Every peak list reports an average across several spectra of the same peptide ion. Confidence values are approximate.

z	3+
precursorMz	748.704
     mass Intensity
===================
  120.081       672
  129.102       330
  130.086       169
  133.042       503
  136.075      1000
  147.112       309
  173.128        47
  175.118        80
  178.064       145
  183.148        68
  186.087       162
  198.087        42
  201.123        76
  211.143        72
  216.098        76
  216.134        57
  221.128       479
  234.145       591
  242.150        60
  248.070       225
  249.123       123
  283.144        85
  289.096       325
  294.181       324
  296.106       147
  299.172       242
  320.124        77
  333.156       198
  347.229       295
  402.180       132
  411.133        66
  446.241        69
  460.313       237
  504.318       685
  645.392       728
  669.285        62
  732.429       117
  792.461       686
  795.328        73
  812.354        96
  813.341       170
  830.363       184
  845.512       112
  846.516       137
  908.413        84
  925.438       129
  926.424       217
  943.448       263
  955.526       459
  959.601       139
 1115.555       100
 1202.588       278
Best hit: AGSLNNESGLVSC[Carbamidomethyl]YFGQLLSK - very high
Elemental formula: C97H154N26O33S; Share of listed intensity explained: 72%; Bond coverage: 12 of 20; Protein match: Serpin B12 (SERPINB12, Q96P63); Location: 82-102; Protein's organism: Homo sapiens; Order not shown by the fragments: A1-S3, L4-G9, G16-Q17
Assignments: 147.112 [y1+], 234.145 [y2+], 347.229 [y3+], 460.313 [y4+], 645.392 [y6+], 792.461 [y7+], 955.526 [y8+], 1115.555 [y9+], 1202.588 [y10+], 216.098 [b3+], 830.363 [b9+], 943.448 [b10+], 129.102 [y1-H2O+], 130.086 [y1-NH3+], 216.134 [y2-H2O+], 198.087 [b3-H2O+], 669.285 [b7-NH3+], 812.354 [b9-H2O+], 813.341 [b9-NH3+], 925.438 [b10-H2O+], 926.424 [b10-NH3+], 173.128 [int(SL-CO)], 186.087 [int(GQ)], 201.123 [int(SL)], 242.150 [int(QL)], 248.070 [int(SC[Carbamidomethyl])], 299.172 [int(GQL)], 333.156 [int(FGQ)], 411.133 [int(SC[Carbamidomethyl]Y)], 446.241 [int(FGQL)], 120.081 [immonium F], 133.042 [immonium C(cam)], 136.075 [immonium Y]

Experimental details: Organism(s): Homo sapiens. Fragmentation used: HCD.